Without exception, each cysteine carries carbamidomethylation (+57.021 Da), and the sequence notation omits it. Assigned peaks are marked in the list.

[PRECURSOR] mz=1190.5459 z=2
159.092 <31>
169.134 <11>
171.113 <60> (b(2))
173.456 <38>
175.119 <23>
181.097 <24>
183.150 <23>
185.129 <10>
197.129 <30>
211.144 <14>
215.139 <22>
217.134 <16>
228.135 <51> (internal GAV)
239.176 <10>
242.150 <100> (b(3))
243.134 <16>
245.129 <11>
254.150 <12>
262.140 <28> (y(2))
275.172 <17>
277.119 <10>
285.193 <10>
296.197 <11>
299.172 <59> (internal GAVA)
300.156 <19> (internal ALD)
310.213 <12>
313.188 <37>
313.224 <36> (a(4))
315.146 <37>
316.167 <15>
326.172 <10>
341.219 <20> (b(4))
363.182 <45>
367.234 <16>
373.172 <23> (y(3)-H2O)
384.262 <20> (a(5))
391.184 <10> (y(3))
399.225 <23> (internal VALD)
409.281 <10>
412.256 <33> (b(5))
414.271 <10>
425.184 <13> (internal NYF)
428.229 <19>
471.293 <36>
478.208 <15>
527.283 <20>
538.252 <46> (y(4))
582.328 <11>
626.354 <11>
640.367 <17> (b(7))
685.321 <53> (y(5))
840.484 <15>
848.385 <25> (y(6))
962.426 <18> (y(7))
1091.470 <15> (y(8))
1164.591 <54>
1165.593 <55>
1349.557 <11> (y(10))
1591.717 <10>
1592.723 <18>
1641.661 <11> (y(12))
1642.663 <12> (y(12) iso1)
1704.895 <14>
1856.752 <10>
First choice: IGAVALDVYEEEENYFFEDK
ID confidence: 0.99
Alternatives: nothing close
Formula: C109H154N22O38
Calculated mass: 2379.0794 Da
Intensity explained: 46%
Cleavages seen: 14 of 19
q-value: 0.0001
Neutral mass: 2379.077 Da
Stretches of unproven order: I1-G2, L6-D7, Y9-E10, D19-K20

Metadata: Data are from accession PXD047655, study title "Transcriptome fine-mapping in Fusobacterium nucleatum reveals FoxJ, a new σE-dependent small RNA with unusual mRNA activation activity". Source organism: Fusobacterium nucleatum subsp. nucleatum ATCC 23726. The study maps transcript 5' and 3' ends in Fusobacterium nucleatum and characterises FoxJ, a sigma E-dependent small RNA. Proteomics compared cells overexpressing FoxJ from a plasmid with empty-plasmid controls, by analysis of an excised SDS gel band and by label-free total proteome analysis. Experimental condition: strain: ATCC 23726; material: cells; genome: NZ_CP028109.1. Proteolysis: trypsin. Mass spectrometer: Orbitrap Fusion. Fragmentation method: HCD.